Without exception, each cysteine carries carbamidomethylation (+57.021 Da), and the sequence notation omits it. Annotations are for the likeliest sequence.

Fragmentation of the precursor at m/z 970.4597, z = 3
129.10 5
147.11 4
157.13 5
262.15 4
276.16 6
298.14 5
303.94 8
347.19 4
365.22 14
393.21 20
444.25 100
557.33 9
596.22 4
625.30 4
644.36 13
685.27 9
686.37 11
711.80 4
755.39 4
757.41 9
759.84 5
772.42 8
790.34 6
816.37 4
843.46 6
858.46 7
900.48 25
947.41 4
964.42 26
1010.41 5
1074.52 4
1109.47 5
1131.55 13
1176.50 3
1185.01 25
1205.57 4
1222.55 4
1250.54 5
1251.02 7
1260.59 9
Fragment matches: 129.10 y1-H2O, 147.11 y1, 276.16 y2, 298.14 internal PAE, 347.19 y3, 444.25 y4, 557.33 y5, 644.36 y6, 686.37 b6, 755.39 y7-NH3, 757.41 b7, 759.84 b14-H2O++, 772.42 y7, 843.46 y8, 858.46 b8, 900.48 y9, 1131.55 y11, 1205.57 b11, 1260.59 y12
Candidate sequences:
  KVEETVATSEMDESLECAGAQSLPAEK: highly likely
Chemical formula: C119H197N31O49S2; Theoretical neutral mass: 2908.3318 Da; Mass error: +8.8 ppm; Matched intensity: 60%; Protein: A-kinase anchor protein 12 (Akap12, Q9WTQ5); Residues: 1387-1413; Order not shown by the fragments: K1-V6, S9-M11, D12-L15, C17-A18

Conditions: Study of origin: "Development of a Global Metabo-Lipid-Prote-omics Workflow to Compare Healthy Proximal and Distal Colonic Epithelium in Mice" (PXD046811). Derived from Mus musculus. Experimental condition: genotype: wild type; health: healthy. The protease used was trypsin. Mass spectrometer: Q Exactive HF-X. Fragmentation method: HCD.